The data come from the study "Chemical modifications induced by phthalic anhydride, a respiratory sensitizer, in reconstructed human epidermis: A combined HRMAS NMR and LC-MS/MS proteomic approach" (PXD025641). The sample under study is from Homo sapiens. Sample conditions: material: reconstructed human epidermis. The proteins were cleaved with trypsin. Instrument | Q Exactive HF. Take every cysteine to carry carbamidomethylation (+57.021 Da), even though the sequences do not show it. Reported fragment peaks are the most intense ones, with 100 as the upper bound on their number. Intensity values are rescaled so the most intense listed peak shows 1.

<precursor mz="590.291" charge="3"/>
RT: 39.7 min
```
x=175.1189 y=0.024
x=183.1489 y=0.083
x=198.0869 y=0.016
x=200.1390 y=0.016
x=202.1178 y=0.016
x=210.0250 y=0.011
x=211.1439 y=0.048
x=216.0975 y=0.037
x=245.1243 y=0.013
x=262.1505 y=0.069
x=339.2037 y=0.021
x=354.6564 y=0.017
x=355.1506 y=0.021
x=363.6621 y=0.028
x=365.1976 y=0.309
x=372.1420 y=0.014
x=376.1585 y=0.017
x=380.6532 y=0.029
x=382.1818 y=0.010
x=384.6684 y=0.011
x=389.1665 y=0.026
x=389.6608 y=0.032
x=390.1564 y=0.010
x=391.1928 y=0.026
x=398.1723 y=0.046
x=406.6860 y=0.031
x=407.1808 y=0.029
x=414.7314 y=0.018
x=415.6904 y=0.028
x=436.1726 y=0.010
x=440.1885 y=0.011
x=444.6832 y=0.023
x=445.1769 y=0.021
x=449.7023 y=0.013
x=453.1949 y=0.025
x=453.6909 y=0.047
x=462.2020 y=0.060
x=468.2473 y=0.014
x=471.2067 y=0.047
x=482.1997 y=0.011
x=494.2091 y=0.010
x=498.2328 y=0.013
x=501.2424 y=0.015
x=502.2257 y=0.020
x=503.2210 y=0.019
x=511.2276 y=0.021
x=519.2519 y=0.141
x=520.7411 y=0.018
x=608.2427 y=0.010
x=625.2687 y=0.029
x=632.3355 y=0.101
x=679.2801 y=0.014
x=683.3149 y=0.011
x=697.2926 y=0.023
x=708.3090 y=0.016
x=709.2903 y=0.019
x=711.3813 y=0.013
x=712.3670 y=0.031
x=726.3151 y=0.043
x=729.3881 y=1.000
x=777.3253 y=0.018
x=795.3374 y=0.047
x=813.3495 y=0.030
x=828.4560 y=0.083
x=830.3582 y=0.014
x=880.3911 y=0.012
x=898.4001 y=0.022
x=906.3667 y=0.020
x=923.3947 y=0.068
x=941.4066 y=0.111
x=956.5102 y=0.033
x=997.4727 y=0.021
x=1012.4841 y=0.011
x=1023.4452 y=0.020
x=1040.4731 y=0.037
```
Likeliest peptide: SR[Deamidated]HENTSQVPLQESR (probable, 90%)
Mods: citrullination on R2
Intensity explained: 83%
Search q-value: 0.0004
Source protein: Filaggrin (FLG, P20930)
Protein's organism: Homo sapiens
Peak labels: 729.39 -> y6+, 365.20 -> y6++, 519.25 -> y4+, 941.41 -> b8+, 632.34 -> y5+, 183.15 -> int PL-CO, 828.46 -> y7+, 262.15 -> y2+, 923.39 -> b8-H2O+, 462.20 -> b8-H2O++, 211.14 -> int PL, 795.34 -> b7-H2O+, 471.21 -> b8++, 398.17 -> b7-H2O++, 726.32 -> b6+, 1040.47 -> b9+, 216.10 -> int NT, 956.51 -> y8+, 712.37 -> y6-NH3+, 813.35 -> b7+, 407.18 -> b7++, 625.27 -> b5+, 363.66 -> b6++, 391.19 -> y3+, 175.12 -> y1+, 511.23 -> b4+, 339.20 -> int PLQ, 355.15 -> b6-NH3++, 1023.45 -> b9-NH3+, 502.23 -> y4-NH3+, 709.29 -> b6-NH3+, 520.74 -> b9++, 414.73 -> y7++, 354.66 -> b6-H2O++, 708.31 -> b6-H2O+, 198.09 -> int NT-H2O, 501.24 -> y4-H2O+, 468.25 -> int PLQE, 711.38 -> y6-H2O+, 245.12 -> b2+, 482.20 -> int HENT, 1012.48 -> a9+, 608.24 -> b5-NH3+, 382.18 -> b3+